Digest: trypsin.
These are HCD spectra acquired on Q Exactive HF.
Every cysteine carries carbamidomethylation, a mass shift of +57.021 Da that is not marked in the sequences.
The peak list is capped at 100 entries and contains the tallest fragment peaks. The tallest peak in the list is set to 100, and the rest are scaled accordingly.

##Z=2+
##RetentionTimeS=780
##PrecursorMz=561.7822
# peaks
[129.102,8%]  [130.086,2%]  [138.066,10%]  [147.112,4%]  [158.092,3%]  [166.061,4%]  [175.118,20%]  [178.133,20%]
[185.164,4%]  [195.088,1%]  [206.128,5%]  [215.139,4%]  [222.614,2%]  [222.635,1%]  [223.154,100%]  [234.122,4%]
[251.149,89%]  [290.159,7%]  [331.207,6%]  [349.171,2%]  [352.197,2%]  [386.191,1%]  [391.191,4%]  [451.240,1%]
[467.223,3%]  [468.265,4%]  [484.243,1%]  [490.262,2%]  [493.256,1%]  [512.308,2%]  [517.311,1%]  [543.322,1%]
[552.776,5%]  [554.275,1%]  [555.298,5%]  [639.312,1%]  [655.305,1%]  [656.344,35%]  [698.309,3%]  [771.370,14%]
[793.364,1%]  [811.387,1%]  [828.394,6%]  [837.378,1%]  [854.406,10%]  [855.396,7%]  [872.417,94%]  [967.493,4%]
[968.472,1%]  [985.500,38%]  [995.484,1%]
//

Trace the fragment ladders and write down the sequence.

The precursor m/z of 561.7822 at charge 2+ translates to a neutral mass of 1121.550 Da.

y ladder from the C-terminus, baseline water + proton = 19.018:
y1 175.118: +156.100 = R
y? 331.207: +156.089 = a gap that could be R, or G + V
y? 468.265: +137.058 = H
y? 555.298: +87.033 = S
y? 656.344: +101.046 = T
y? 771.370: +115.026 = D
y? 872.417: +101.047 = T
y? 985.500: +113.083 = L/I
Delta mass, final y ion to intact peptide (MH+): 137.06 = H

b series from the N-terminal end, starting value H+ (1.007):
b2 251.149: +250.142 = a gap that could be H + L/I
b3 352.197: +101.048 = T
b4 467.223: +115.026 = D
b6 655.305: +188.082 = a gap that could be S + T

Partial sequence: HLTDTSH<156.089>R. Any L could be I.

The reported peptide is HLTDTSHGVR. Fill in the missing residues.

GV accounts for the 156.089 gap (calc. 156.090).
The peptide's calculated mass is 1121.558 Da.

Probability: 99%
Peak annotations: 158.09 (y1-NH3), 175.12 (y1), 195.09 (int HG), 215.14 (int LT), 223.15 (a2), 251.15 (b2), 331.21 (y3), 352.20 (b3), 386.19 (y7++), 451.24 (y4-NH3), 467.22 (b4), 468.27 (y4), 493.26 (y9++), 552.78 (precursor-H2O++), 555.30 (y5), 639.31 (y6-NH3), 655.31 (b6), 656.34 (y6), 771.37 (y7), 854.41 (y8-H2O), 855.40 (y8-NH3), 872.42 (y8), 967.49 (y9-H2O), 968.47 (y9-NH3), 985.50 (y9)